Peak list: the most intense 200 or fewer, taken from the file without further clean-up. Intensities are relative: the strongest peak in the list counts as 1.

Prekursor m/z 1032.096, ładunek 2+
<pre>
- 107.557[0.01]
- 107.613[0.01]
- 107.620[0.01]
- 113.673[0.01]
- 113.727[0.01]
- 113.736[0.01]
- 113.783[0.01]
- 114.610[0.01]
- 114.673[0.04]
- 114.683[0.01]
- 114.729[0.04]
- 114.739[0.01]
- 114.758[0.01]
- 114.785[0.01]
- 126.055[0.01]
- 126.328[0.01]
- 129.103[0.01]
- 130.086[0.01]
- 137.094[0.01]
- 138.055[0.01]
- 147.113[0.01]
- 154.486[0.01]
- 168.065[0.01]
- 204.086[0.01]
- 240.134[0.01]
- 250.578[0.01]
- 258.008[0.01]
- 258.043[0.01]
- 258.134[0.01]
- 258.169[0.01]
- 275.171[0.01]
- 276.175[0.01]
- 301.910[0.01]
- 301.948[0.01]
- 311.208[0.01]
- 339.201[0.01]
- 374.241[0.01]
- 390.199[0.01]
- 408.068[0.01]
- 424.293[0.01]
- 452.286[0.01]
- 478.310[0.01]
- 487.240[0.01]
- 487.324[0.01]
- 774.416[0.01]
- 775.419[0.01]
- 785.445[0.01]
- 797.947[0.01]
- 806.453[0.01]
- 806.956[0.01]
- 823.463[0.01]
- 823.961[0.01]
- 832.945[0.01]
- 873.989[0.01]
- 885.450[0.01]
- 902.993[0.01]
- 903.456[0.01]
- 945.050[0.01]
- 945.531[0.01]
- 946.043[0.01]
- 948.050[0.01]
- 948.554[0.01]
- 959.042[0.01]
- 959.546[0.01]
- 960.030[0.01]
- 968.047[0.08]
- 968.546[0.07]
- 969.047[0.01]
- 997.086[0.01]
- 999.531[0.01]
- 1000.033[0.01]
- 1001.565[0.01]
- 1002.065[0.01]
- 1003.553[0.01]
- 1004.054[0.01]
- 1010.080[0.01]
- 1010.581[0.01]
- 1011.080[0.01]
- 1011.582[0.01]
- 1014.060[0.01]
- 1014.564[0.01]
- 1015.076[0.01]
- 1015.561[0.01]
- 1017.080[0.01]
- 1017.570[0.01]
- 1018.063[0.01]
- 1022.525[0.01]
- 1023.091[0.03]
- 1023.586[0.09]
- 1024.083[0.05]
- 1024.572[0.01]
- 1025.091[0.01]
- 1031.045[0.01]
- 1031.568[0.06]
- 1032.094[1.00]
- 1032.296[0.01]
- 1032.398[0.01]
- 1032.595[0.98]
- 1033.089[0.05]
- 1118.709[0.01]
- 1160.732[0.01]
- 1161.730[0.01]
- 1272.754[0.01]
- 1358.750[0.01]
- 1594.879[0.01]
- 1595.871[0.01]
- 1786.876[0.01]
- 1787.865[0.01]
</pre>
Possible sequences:
1. APGIIPRISVREPMQTGIK [90%]
Theoretical neutral mass: 2062.1721 Da; Bond coverage: 9 of 18; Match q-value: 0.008; Order taken from the database: A1-P2, G3-I4, P6-R7, I8-R11, P13-Q15, G17-I18
Matched peaks: [(129.103, "y(1)-H2O"), (130.086, "y(1)-NH3"), (147.113, "y(1)"), (311.208, "a(4)"), (339.201, "b(4)"), (424.293, "a(5)"), (452.286, "b(5)"), (774.416, "y(7)"), (775.419, "y(7) 13C"), (797.947, "y(14)-NH3^2"), (806.453, "y(14)^2"), (806.956, "y(14)^2 13C"), (823.463, "b(15)^2"), (823.961, "b(15)^2 13C"), (873.989, "b(16)^2"), (885.450, "y(8)-H2O"), (903.456, "y(8)"), (948.050, "y(17)^2"), (948.554, "y(17)^2 13C"), (959.042, "b(18)^2"), (959.546, "b(18)^2 13C"), (1023.091, "parent-H2O^2"), (1023.586, "parent-NH3^2"), (1024.083, "parent-NH3^2 13C"), (1032.094, "parent^2"), (1032.595, "parent^2 13C"), (1033.089, "parent^2 13C2"), (1160.732, "b(11)"), (1161.730, "b(11) 13C"), (1272.754, "b(12)-NH3"), (1358.750, "y(12)"), (1594.879, "y(14)-NH3"), (1595.871, "y(14)-NH3 13C")]

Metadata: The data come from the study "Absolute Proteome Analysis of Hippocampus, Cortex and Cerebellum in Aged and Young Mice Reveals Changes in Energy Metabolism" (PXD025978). The sample was sourced from Mus musculus. Sample details: strain: C57BL/10J; extract: SDS lysate, MED FASP LysC and trypsin digest. Cleavage enzyme: trypsin. Which instrument and fragmentation? Q Exactive HF and HCD.